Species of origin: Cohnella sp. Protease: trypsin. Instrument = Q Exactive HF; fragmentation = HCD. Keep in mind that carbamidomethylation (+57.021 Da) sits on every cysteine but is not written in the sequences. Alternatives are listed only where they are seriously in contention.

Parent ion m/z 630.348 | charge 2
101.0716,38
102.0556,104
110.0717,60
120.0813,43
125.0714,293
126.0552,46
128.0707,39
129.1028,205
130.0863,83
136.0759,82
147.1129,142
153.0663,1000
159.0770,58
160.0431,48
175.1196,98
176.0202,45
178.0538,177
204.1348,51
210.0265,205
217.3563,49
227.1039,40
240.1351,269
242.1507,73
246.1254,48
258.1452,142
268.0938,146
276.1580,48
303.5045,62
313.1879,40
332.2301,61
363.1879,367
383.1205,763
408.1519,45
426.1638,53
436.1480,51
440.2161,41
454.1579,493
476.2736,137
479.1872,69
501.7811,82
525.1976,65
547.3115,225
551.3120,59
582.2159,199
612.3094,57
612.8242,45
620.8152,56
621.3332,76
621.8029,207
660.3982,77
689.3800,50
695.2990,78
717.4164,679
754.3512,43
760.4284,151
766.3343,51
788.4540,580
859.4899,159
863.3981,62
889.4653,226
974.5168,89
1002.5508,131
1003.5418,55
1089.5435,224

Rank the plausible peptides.
GTVIEAELDKGK, probability 99%

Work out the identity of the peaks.
imm(E) = 102.0556; y1-H2O = 129.1028; y1-NH3 = 130.0863; y1 = 147.1129; b2 = 159.0770; y2 = 204.1348; b3-H2O = 240.1351; b3 = 258.1452; y3 = 332.2301; y9^2+ = 501.7811; y10^2+ = 551.3120; y6 = 689.3800; y7 = 760.4284; y8 = 889.4653; y9 = 1002.5508

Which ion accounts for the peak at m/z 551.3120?
mz=551.3120; ion=y10^2+; description=the last 10 residues (VIEAELDKGK), charge 2+

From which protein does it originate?
Translation initiation factor IF-2 (infB, A0ABT6THF9, Cohnella hashimotonis), residues 713 to 724.